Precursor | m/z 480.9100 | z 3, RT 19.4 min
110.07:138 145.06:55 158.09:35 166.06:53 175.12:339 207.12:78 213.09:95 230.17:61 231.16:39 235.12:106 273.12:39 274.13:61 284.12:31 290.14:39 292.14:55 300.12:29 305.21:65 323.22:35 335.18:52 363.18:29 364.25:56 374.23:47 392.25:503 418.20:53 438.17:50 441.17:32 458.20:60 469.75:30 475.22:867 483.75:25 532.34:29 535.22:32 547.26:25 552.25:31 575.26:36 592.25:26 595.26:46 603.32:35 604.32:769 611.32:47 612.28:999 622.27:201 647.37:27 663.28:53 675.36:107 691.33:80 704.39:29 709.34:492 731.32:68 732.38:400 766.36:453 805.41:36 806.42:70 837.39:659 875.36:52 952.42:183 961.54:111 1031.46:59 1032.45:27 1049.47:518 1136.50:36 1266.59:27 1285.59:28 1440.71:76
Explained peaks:
y1 +R 175.12
y2 +D 290.14
y3 +Q 418.20
y4 +G 475.22
y5 +H 612.28
y6 +P 709.34
y7 +G 766.36
y8 +A 837.39
y9 +D 952.42
y10 +P 1049.47
b1 +[TMTpro]-S 392.25
b3 +PD 604.32
b4 +A 675.36
b5 +G 732.38
b7++ +PH 483.75
b10 +GQD 1266.59
y1-NH3 158.09
y2-NH3 273.12
y4-NH3 458.20
y5-NH3 595.26
y6-H2O 691.33
y10-H2O 1031.46
y10-NH3 1032.45
a1 364.25
a4 647.37
a5 704.39
parent 1440.71
internal-PH-CO 207.12
internal-PD 213.09
internal-PH 235.12
internal-PDA 284.12
internal-GPH 292.14
internal-AGPH 363.18
internal-HGQD 438.17
internal-PHGQD 535.22
internal-PDAGPH 575.26
imm H 110.07
whole tag 305.21
Top candidate: [TMTpro]-SPDAGPHGQDR 0.99
Calculated mass: 1439.7078 Da
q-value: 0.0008
Protein: Reticulocalbin-3 (Rcn3, Q8BH97)
Position in protein: 23-33
Measured neutral mass: 1439.708 Da
Cleavage: one end was not made by the enzyme

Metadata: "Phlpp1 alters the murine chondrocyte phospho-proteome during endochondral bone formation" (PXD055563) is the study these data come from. Biological source: Mus musculus. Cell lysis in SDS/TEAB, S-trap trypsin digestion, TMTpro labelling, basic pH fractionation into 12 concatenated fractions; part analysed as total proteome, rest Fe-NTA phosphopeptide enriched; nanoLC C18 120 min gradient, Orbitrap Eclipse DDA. The sample: material: chondrocytes; extract: total protein (unenriched); fraction: 10. The protein sample was treated with trypsin for digestion.